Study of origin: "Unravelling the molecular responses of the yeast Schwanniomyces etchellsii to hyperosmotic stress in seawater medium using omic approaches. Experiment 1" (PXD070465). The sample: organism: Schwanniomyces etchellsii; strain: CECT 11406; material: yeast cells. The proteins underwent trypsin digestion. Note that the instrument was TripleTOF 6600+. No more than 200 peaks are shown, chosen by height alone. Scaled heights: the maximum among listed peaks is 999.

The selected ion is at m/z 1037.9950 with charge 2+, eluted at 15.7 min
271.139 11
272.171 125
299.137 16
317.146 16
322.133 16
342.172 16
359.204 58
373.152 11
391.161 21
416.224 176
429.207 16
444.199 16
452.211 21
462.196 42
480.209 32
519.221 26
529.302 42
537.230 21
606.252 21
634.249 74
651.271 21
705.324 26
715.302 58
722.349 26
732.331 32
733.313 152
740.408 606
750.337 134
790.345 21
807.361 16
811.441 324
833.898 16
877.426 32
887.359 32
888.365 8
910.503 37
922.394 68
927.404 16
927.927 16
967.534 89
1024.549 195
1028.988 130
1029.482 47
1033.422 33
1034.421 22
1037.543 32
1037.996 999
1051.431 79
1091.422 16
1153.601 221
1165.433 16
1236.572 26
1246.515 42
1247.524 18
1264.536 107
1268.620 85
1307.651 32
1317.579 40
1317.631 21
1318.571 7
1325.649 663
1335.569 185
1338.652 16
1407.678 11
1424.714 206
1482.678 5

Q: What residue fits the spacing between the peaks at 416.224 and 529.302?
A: gap=113.078; residue=leucine or isoleucine (L/I); residue mass=113.084

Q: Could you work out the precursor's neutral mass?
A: 2073.975 Da, i.e. (m/z − 1.00728) × 2.

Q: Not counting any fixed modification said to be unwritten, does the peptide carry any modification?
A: No, none.

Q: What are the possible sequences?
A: YGTSAGNVGDEGGVAPNIGSPR
Reliability: confident, 99%

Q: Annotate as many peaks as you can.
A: 1037.996 = p++, 1325.649 = y14+, 740.408 = y7+, 811.441 = y8+, 1153.601 = y12+, 1424.714 = y15+, 1024.549 = y11+, 1335.569 = b15+, 416.224 = y4+, 733.313 = b8-NH3+, 750.337 = b8+, 1028.988 = p-H2O++, 272.171 = y2+, 1264.536 = b14+, 967.534 = y10+, 1268.620 = y13+, 1051.431 = b11+, 634.249 = b7-NH3+, 922.394 = b10+, 359.204 = y3+, 1029.482 = p-H2O++ isotope, 462.196 = b5-H2O+, 529.302 = y5+, 1246.515 = b14-H2O+, 1317.579 = b15-H2O+, 910.503 = y9+, 1033.422 = b11-H2O+, 480.209 = b5+, 1307.651 = y14-H2O+, 732.331 = b8-H2O+, 877.426 = y19++, 519.221 = b6-H2O+, 722.349 = a8+, 1034.421 = b11-H2O+ isotope, 391.161 = b4-H2O+, 452.211 = a5+, 537.230 = b6+, 651.271 = b7+, 790.345 = b9-NH3+, 1247.524 = b14-H2O+ isotope, 807.361 = b9+, 317.146 = int(GTSA), 342.172 = y3-NH3+, 833.898 = y18++, 1091.422 = b12-NH3+, 271.139 = int(GNV), 1407.678 = y15-NH3+, 1318.571 = b15-H2O+ isotope

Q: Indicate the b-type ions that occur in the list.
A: b5, b6, b7, b8, b9, b10, b11, b14 and b15.

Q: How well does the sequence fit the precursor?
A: The calculated value is m/z 1037.9931, and the resulting error is +1.9 ppm.

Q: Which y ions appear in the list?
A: y2, y3, y4, y5, y7, y8, y9, y10, y11, y12, y13, y14, y15, y18 and y19.

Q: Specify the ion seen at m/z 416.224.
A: The peak at m/z 416.224 is y4+: the last 4 residues (GSPR), charge 1+.